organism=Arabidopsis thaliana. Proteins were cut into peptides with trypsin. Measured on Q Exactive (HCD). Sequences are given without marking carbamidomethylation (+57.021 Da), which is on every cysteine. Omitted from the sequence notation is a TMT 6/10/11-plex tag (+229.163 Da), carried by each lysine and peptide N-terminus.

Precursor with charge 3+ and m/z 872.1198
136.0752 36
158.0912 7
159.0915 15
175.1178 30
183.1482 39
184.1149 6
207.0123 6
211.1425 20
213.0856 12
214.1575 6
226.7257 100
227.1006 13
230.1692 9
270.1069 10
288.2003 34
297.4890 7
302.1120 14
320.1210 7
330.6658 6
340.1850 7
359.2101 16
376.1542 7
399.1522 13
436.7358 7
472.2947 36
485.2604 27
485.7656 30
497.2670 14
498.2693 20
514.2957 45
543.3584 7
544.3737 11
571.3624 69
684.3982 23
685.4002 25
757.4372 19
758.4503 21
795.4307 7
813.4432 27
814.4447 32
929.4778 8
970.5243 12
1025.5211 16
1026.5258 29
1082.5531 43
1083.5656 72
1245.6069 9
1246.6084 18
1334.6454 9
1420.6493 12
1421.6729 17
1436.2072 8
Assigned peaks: 175.1178 [y1 +R], 288.2003 [y2 +L], 514.2957 [y4 +PE], 684.3982 [y6 +GL], 813.4432 [y7 +E], 1025.5211 [y9 +PD], 1082.5531 [y10 +G], 1245.6069 [y11 +Y], 359.2101 [b1 +E], 472.2947 [b2 +L], 571.3624 [b3 +V], 757.4372 [b4 +W], 158.0912 [y1-NH3], 497.2670 [y4-NH3], 795.4307 [y7-H2O], 183.1482 [internal PI-CO], 211.1425 [internal PI], 213.0856 [internal DP], 227.1006 [internal PE], 270.1069 [internal GPD], 302.1120 [internal WD], 340.1850 [internal LPE], 399.1522 [internal GPDE], 136.0752 [immonium Y], 159.0915 [immonium W], 230.1692 [intact tag]
Shortlist:
- ELVWDPIISSYGPDEGLPELR 99%
Formula: C117[13C]4H185N26[15N]O37
Theoretical neutral mass: 2613.3529 Da
Error: -5.9 ppm
Explained intensity: 53%
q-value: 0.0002